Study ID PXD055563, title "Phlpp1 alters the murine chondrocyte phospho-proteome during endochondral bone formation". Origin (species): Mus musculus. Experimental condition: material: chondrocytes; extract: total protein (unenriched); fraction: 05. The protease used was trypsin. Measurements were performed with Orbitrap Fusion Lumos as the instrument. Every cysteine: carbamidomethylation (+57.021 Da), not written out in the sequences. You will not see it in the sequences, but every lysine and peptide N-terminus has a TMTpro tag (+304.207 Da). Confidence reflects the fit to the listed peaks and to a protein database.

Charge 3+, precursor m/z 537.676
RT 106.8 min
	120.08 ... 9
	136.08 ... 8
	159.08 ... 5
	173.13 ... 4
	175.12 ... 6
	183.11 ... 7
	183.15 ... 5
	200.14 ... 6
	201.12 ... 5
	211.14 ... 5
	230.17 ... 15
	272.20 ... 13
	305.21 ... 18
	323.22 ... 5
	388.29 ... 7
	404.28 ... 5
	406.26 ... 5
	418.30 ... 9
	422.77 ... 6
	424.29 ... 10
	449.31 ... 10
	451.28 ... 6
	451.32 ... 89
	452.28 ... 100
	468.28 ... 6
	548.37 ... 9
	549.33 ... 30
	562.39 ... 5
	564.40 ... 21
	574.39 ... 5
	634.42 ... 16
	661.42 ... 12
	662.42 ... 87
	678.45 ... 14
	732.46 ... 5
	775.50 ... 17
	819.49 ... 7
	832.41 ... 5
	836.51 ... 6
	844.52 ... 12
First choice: FPILSANIK, 0.99
Modified residues: only the fixed ones
Formula: C64[13C]14H129N13[15N]4O18
Calculated monoisotopic mass: 1610.0053 Da
Residues whose order the peaks leave open: S5-A6
Fragment annotation:
120.08: imm F
159.08: internal SA
173.13: internal LS-CO
183.11: internal LS-H2O
183.15: internal PI-CO
201.12: internal LS
211.14: internal PI
305.21: intact tag
424.29: a1
451.32: y1
452.28: b1
549.33: b2
564.40: y2
634.42: a3
661.42: y3-NH3
662.42: b3
678.45: y3
732.46: y4-NH3
775.50: b4
819.49: y5-NH3
836.51: y5
844.52: b5-H2O